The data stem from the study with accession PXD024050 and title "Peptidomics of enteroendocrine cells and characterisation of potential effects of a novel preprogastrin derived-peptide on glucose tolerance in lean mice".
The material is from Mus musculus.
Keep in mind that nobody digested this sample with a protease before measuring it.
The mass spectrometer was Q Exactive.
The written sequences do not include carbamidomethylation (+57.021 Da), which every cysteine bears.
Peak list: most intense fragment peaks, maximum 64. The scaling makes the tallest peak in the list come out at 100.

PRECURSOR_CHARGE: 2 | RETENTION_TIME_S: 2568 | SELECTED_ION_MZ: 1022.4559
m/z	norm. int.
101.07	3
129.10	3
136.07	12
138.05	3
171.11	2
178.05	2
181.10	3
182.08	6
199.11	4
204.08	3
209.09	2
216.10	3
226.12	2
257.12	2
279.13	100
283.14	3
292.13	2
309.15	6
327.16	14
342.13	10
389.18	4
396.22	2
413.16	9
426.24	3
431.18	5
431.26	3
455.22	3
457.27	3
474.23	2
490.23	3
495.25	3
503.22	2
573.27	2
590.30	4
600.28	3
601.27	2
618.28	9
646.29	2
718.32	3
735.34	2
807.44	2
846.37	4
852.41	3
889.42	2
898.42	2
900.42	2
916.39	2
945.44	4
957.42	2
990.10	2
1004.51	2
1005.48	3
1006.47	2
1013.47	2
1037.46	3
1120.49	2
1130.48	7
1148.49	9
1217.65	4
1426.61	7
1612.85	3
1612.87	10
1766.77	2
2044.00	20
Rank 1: GAYPTQPGQGYSQQSSQPY
Estimated probability: 0.90
Error: +0.1 ppm; Backbone bonds with an ion: 8 of 18; Observed mass: 2042.897 Da; Stretches of unproven order: G1-Y3, P7-Q9, G10-Y11, S12-Q17
Labelled peaks: a2 101.07, immonium Y 136.07, int PT-CO 171.11, int PT-H2O 181.10, y1 182.08, int PT 199.11, int SQ 216.10, int QP 226.12, int QQ 257.12, y2 279.13, int QPG 283.14, b3 292.13, int PTQ-H2O 309.15, int PTQ 327.16, b4 389.18, b5 490.23, int PGQGY 503.22, b6-H2O 600.28, b6 618.28, b9 900.42, b11 1120.49, y13 1426.61